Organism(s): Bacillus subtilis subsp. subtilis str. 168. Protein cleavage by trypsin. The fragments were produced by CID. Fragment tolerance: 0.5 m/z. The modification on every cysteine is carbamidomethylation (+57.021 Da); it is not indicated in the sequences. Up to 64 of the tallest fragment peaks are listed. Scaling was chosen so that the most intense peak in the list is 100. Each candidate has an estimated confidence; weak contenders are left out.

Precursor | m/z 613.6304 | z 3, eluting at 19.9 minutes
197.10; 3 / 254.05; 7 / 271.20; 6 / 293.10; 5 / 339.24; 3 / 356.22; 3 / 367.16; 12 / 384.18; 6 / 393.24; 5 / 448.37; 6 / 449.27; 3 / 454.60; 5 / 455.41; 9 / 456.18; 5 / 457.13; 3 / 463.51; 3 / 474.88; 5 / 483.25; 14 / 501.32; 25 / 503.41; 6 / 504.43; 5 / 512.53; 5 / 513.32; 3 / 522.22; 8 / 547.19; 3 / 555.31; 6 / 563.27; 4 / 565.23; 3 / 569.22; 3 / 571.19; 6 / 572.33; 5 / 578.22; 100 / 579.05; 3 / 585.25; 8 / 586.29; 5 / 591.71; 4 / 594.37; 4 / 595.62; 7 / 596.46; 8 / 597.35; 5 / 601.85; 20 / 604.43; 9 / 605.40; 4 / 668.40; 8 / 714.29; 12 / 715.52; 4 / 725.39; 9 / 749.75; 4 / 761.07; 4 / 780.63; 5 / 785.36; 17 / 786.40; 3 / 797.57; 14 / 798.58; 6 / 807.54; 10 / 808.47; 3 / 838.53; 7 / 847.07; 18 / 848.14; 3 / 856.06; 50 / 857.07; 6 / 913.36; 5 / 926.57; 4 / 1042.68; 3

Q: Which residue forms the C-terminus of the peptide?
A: K, lysine.

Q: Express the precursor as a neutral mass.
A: 1837.869 Da, calculated as (m/z − 1.00728) × 3.

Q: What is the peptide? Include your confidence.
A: KPDLTLEEQAEEHGDK (near certain)

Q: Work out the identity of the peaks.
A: b_5+ at 555.31, b_10++ at 563.27, y_5+ at 585.25, b_6+ at 668.40, y_6+ at 714.29, y_7+ at 785.36, y_7+ isotope at 786.40, b_7+ at 797.57, b_7+ isotope at 798.58, y_14++ at 807.54, b_15++ or y_15-H2O++ at 847.07, y_15++ at 856.06, y_8+ at 913.36, b_8+ at 926.57

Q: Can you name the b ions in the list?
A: b5, b6, b7, b8 and b10.

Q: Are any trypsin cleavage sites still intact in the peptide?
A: It has none.

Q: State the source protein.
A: Adenosine 5'-phosphosulfate reductase 1 (cysH, P94498), residues 96 to 111.

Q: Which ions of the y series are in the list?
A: y5, y6, y7, y8, y14 and y15.